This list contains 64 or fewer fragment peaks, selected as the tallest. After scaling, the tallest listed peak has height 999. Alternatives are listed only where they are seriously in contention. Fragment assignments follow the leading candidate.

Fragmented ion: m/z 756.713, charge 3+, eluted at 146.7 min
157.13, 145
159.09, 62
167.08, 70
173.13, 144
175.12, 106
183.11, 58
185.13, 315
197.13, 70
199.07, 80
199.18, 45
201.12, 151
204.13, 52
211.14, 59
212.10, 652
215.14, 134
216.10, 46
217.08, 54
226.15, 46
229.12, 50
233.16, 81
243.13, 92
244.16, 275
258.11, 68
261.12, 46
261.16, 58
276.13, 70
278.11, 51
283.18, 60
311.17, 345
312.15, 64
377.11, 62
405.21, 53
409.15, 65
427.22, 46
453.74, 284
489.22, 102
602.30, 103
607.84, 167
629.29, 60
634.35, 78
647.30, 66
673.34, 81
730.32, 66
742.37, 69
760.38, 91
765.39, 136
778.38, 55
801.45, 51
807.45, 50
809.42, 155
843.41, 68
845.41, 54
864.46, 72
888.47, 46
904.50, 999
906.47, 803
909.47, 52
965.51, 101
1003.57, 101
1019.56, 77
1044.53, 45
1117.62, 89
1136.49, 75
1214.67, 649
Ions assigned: [(201.12, "y4-NH3++"), (215.14, "a2+"), (243.13, "b2+"), (377.11, "int(SC(cam)E)"), (405.21, "y7++"), (453.74, "y8++"), (489.22, "int(PPYM)"), (602.30, "int(PPYMI)"), (629.29, "b5-H2O+"), (647.30, "b5+"), (673.34, "int(PPYMIA)"), (742.37, "b6-H2O+"), (760.38, "b6+"), (809.42, "y7+"), (888.47, "y8-H2O+"), (906.47, "y8+"), (1019.56, "y9+"), (1136.49, "b9+")]
Peptide: ELFQELSC(cam)EIIPPYMIASK (90%)
Intensity explained: 29% | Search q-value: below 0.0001 | Protein: Actin-like protein 6A (ACTL6A, A0A671YZZ8) | Neutral mass: 2267.117 Da | Residues whose order the peaks leave open: E1-L2, F3-E5, S7-E9, P13-K19
Another precursor seems to contribute: ALIPNVPFQMLLR, charge 2, m/z 756.44; its peaks: y1+ 175.12, b2+ 185.13, y6+ 807.45, y7+ 904.50, y8+ 1003.57, y9+ 1117.62, y10+ 1214.67

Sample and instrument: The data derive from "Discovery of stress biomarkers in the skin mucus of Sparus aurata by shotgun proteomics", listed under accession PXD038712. Taxonomy: Sparus aurata. Recorded for this sample: material: skin mucus; treatment: hypoxia. enzyme=trypsin. Spectra were acquired on Q Exactive.